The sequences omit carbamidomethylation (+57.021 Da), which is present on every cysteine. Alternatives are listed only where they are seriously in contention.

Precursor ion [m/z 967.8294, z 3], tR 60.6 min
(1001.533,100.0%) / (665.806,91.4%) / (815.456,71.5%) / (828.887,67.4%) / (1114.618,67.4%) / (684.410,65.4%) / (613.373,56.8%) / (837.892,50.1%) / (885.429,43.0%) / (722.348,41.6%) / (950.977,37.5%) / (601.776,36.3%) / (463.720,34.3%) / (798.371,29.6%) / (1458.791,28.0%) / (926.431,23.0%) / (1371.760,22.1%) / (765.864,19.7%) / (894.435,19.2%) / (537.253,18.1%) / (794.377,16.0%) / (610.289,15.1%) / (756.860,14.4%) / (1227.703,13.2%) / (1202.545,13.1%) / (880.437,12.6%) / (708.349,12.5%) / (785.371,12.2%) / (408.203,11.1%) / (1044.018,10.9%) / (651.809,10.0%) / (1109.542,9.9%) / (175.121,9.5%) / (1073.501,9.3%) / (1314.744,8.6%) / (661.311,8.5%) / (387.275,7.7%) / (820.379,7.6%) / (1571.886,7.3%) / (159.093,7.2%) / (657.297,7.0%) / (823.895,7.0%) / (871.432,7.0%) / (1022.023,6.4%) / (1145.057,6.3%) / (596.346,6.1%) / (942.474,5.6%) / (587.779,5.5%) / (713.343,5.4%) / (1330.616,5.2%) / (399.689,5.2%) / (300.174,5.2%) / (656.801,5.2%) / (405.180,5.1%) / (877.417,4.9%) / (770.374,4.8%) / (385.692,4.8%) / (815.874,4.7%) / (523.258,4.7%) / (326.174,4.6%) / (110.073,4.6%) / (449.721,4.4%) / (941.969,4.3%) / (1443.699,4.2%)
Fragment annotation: 1001.533 is y8, 665.806 is b11^2, 815.456 is y7, 828.887 is b15-H2O^2, 1114.618 is y9, 684.410 is y6, 613.373 is y5, 837.892 is b15^2, 885.429 is b16-H2O^2, 722.348 is b12^2, 950.977 is b17^2, 601.776 is b10^2, 463.720 is b8^2, 798.371 is b7, 1458.791 is y13, 926.431 is b8, 1371.760 is y12, 765.864 is b13^2, 894.435 is b16^2, 537.253 is b9^2, 794.377 is b14^2, 756.860 is b13-H2O^2, 1227.703 is y10, 1202.545 is b10, 785.371 is b14-H2O^2, 1044.018 is b18^2, 1109.542 is b19^2, 175.121 is y1, 1073.501 is b9, 1314.744 is y11, 661.311 is b6, 387.275 is y3, 1571.886 is y14, 159.093 is imm W, 657.297 is b11-NH3^2, 1145.057 is b20^2, 596.346 is y5-NH3, 942.474 is b17-H2O^2 iso1, 713.343 is b12-H2O^2, 1330.616 is b11, 399.689 is b7^2, 300.174 is int. LW, 656.801 is b11-H2O^2, 405.180 is int. QFE, 770.374 is a7, 326.174 is int. PEV, 110.073 is imm H, 941.969 is b17-H2O^2, 1443.699 is b12
Shortlist:
  SRWSGSHQFEQLSGSILWMAPEVIR (confidence 99%)
Modifications: none | Formula: C130H197N37O37S | Error: +9.4 ppm | Intensity explained: 91% | Cleavages seen: 17 of 24 | Protein: Serine/threonine-protein kinase B-raf (BRAF, P15056) | Protein positions: 602-626 | Species: Homo sapiens | Neutral mass: 2900.466 Da | Stretches of unproven order: S1-S6, P21-E22, V23-I24

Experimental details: Species: Homo sapiens. Enzyme: trypsin. Fragment ions were generated by HCD.